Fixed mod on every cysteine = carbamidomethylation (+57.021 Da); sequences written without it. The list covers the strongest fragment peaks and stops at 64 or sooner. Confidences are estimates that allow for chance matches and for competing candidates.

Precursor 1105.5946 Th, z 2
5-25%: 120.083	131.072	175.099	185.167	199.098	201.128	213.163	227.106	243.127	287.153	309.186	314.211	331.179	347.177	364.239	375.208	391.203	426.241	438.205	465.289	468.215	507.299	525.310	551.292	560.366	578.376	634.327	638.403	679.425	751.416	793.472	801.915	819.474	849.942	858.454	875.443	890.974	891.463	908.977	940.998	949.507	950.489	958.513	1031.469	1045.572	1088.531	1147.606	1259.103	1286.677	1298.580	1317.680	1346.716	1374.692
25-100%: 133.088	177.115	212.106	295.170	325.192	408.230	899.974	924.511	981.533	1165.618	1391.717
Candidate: ILHTLTNMGPSPEPNLTVLY [confident]
Modified residues: none; Elemental formula: C100H160N24O30S; Monoisotopic mass: 2209.1453 Da; Share of listed intensity explained: 48%; Bond coverage: 13 of 19; Neutral mass: 2209.175 Da; Order not fixed by the main ion series: I1-H3, P10-S11, P12-E13, P14-N15, L19-Y20
Assigned peaks: y2 = 295.170, int. LTV = 314.211, int. PNL = 325.192, b3 = 364.239, int. PNLT = 426.241, int. PEPN = 438.205, b4 = 465.289, int. PNLTV = 525.310, int. PEPNL = 551.292, b5-H2O = 560.366, b5 = 578.376, b6 = 679.425, b7 = 793.472, b15^2 = 801.915, y7 = 819.474, b16-NH3^2 = 849.942, b16^2 = 858.454, b17-H2O^2 = 899.974, b17^2 = 908.977, b8 = 924.511, b18-H2O^2 = 949.507, b18^2 = 958.513, b9 = 981.533, y9 = 1045.572, b11-H2O = 1147.606, b11 = 1165.618, y12 = 1286.677, b13-NH3 = 1374.692, b13 = 1391.717

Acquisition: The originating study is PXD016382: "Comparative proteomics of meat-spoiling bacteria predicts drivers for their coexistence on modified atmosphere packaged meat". Recorded for this sample: material: bacterial cells; medium: meat simulation medium; time: exponential growth phase. Peptides were produced with trypsin as the protease. Instrument: Q Exactive HF-X, HCD.